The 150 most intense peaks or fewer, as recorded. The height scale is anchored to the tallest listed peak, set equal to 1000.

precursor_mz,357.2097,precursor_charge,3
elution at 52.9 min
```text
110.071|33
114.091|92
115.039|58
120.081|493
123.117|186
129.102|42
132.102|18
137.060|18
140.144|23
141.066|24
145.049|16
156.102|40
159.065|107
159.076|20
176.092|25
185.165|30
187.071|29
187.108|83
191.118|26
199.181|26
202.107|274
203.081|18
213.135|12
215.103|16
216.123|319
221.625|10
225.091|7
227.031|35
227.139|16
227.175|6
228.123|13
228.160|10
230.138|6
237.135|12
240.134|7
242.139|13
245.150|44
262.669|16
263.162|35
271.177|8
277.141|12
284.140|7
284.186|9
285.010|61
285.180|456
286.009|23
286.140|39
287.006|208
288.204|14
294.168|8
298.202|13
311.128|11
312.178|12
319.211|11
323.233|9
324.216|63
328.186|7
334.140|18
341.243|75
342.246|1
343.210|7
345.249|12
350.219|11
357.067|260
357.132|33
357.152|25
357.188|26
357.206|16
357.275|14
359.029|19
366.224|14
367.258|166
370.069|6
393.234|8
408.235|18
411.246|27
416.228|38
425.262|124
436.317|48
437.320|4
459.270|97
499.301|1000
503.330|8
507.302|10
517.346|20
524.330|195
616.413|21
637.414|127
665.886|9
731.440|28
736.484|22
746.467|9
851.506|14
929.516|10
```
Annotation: 132.102 = y1, 288.204 = y2, 425.262 = y3, 213.135 = y3²⁺, 524.330 = y4, 262.669 = y4²⁺, 637.414 = y5, 319.211 = y5²⁺, 736.484 = y6, 851.506 = y7, 334.140 = b3, 114.091 = y1-H2O, 271.177 = y2-NH3, 408.235 = y3-NH3, 507.302 = y4-NH3, 191.118 = a2, 286.140 = internal-ADV, 328.186 = internal-DVL, 350.219 = internal-LVH, 393.234 = internal-VHR, 110.071 = imm. H, 120.081 = imm. F
First choice: FADVLVHRL (prob. 0.99)
PTMs: none | Formula: C50H80N14O12 | Calculated monoisotopic mass: 1068.6080 Da | Error: -0.7 ppm | Matched intensity: 23% | Backbone bonds with an ion: 7 of 8 | Protein's organism: Homo sapiens | Precursor neutral mass: 1068.607 Da | Residues the ladder does not order: F1-A2

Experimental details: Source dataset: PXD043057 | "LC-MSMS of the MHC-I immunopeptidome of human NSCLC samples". Biological source: Homo sapiens. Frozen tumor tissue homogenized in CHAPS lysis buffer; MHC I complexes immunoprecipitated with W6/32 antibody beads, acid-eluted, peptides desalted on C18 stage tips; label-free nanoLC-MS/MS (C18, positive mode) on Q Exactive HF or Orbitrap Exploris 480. Recorded for this sample: material: lung tumor tissue; clinical group: non-small cell lung carcinoma; extract: MHC class I immunoprecipitation (W6/32), eluted peptides. The peptides were analyzed without enzymatic digestion.